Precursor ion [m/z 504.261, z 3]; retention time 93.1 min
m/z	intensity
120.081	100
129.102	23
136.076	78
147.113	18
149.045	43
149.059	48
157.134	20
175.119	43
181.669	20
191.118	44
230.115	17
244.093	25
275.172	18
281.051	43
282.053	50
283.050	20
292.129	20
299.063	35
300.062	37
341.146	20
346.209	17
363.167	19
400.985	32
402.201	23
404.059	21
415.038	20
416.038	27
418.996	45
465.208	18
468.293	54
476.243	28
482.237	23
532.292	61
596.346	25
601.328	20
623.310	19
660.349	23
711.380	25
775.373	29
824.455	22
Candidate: AFGAYLIDQPLM[Oxidation]R (0.90)
PTMs: oxidation on M12
Chemical formula: C69H107N17O19S
Calculated monoisotopic mass: 1509.7650 Da
Share of listed intensity explained: 44%
Taxon: Mycobacterium tuberculosis
Residues whose order the peaks leave open: A1-L6, P10-M12
Marked peaks: 120.081: Imm-F; 136.076: Imm-Y; 175.119: y1; 191.118: a2; 292.129: GAY internal; 341.146: DQP internal; 468.293: y4-CH4SO; 532.292: y4; 596.346: y5-CH4SO; 623.310: b6; 660.349: y5; 711.380: y6-CH4SO; 775.373: y6; 824.455: y7-CH4SO

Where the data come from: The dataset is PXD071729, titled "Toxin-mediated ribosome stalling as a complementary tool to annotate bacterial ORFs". Sample species: Mycobacterium tuberculosis H37Rv. The protein sample was treated with trypsin for digestion. Instrument for these spectra: Orbitrap Eclipse.